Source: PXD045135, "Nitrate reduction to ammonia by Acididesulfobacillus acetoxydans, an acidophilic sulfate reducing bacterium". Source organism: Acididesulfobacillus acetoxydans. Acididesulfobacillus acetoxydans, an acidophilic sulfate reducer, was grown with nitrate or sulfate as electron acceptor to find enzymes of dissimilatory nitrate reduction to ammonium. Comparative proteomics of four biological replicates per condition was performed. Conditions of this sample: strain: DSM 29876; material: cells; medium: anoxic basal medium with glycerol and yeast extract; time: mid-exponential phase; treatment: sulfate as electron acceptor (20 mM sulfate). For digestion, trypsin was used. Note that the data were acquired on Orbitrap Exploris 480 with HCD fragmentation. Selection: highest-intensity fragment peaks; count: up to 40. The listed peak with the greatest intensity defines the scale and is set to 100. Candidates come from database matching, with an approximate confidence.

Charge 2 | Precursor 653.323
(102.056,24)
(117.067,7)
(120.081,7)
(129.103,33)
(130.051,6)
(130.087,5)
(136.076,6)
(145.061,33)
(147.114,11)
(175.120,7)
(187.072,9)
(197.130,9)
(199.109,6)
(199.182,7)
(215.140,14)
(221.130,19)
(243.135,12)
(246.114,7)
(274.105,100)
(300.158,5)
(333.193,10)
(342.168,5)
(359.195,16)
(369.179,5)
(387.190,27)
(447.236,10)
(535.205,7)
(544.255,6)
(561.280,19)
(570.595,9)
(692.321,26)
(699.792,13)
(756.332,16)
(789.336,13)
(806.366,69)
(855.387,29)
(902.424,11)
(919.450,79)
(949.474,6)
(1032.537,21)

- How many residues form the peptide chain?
  11 residues long.

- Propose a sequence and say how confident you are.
  SGEILNMNNWK
Probability correct: 0.99

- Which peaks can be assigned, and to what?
  102.056 -> immonium E, 117.067 -> a2, 129.103 -> y1-H2O, 130.087 -> y1-NH3, 145.061 -> b2, 147.114 -> y1, 187.072 -> internal GE, 215.140 -> internal EI-CO, 243.135 -> internal EI, 274.105 -> b3, 300.158 -> internal GEI, 333.193 -> y2, 359.195 -> a4, 369.179 -> b4-H2O, 387.190 -> b4, 447.236 -> y3, 544.255 -> y4-NH3, 561.280 -> y4, 692.321 -> y5, 789.336 -> y6-NH3, 806.366 -> y6, 902.424 -> y7-NH3, 919.450 -> y7, 1032.537 -> y8

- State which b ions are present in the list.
  b2, b3 and b4.

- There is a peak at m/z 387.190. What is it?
  m/z 387.190 is due to b4, that is, the first 4 residues (SGEI), charge 1+.

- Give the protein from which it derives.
  Propeptide PepSY amd peptidase M4 (DEACI_1129, A0A8S0XAY7), residues 121 to 131.

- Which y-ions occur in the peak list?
  y1, y2, y3, y4, y5, y6, y7 and y8.